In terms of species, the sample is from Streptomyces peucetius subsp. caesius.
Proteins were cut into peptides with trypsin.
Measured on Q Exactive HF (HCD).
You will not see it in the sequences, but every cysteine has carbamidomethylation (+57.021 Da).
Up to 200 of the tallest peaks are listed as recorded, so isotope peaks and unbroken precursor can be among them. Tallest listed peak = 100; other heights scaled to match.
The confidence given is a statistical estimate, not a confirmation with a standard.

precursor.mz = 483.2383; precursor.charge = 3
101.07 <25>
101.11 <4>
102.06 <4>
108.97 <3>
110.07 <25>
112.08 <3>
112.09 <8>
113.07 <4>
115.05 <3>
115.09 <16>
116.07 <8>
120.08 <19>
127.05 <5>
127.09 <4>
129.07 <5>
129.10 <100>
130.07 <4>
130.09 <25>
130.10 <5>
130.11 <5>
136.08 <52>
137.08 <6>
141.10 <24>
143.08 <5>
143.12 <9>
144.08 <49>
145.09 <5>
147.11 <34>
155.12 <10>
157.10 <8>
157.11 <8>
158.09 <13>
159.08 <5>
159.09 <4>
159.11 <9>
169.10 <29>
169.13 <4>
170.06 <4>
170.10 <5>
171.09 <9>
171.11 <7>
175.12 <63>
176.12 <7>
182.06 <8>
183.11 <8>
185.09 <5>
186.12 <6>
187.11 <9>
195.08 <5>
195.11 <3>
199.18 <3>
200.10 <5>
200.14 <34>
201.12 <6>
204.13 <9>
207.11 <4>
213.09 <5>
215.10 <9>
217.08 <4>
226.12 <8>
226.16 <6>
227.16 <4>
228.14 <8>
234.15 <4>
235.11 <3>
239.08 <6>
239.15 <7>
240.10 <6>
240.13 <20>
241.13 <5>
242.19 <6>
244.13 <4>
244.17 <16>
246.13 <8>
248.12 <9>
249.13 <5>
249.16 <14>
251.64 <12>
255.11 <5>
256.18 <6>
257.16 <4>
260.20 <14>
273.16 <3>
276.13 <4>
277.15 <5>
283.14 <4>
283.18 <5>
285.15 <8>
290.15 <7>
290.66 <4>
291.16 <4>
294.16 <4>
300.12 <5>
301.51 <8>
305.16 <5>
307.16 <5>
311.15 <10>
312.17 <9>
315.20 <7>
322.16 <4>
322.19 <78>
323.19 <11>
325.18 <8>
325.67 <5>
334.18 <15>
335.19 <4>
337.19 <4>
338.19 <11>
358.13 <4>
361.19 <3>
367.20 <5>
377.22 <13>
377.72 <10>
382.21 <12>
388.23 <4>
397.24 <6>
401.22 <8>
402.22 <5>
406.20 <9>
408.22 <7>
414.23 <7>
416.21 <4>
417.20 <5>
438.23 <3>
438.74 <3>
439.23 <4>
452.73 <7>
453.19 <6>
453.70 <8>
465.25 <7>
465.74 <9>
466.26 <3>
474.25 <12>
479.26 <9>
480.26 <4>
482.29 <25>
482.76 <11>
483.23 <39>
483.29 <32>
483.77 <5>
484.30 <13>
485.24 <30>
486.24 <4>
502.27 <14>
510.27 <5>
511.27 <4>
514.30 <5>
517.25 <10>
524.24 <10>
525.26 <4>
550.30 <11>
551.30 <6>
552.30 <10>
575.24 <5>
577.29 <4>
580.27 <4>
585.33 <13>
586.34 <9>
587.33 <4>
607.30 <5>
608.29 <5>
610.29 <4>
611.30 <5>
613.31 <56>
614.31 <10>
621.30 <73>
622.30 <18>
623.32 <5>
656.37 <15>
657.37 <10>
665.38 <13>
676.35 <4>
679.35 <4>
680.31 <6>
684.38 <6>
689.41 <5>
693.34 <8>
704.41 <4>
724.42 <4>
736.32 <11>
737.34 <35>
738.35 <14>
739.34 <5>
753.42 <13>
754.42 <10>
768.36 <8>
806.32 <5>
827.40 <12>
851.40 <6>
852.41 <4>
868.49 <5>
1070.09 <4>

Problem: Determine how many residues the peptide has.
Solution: Its length is 12 residues.

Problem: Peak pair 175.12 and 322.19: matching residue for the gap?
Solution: The two peaks differ by 147.07; this matches phenylalanine (F), residue mass 147.07.

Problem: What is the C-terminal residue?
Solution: Arginine, symbol R.

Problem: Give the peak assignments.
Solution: 175.12 = y1 +R | 322.19 = y2 +F | 524.24 = y4 +SD | 621.30 = y5 +P | 311.15 = y5²⁺ | 736.32 = y6 +D | 256.18 = b2 +VR | 485.24 = b4 +ND | 613.31 = b5 +Q | 307.16 = b5²⁺ | 827.40 = b7 +VD | 157.11 = y1-H2O | 158.09 = y1-NH3 | 305.16 = y2-NH3 | 239.15 = b2-NH3 | 120.08 = b2-NH3²⁺ | 483.23 = precursor³⁺ | 358.13 = int(NDQ) | 101.07 = imm. Q | 112.09 = imm. R-NH3 | 176.12 = y1 M+1 | 323.19 = y2 M+1 | 486.24 = b4 M+1 | 614.31 = b5 M+1 | 622.30 = y5 M+1

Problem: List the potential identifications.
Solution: VRNDQVDPSDFR
How sure: high, 99%
Alternative assignments: none close

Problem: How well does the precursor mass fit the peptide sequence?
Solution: The expected m/z is 483.2357, making the error +5.5 ppm.

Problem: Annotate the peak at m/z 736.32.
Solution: That peak, m/z 736.32, is y6: the last 6 residues (DPSDFR), charge 1+.

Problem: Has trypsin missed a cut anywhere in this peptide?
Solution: Total missed: 1 (after R2).

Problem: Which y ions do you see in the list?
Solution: y1, y2, y4, y5 and y6.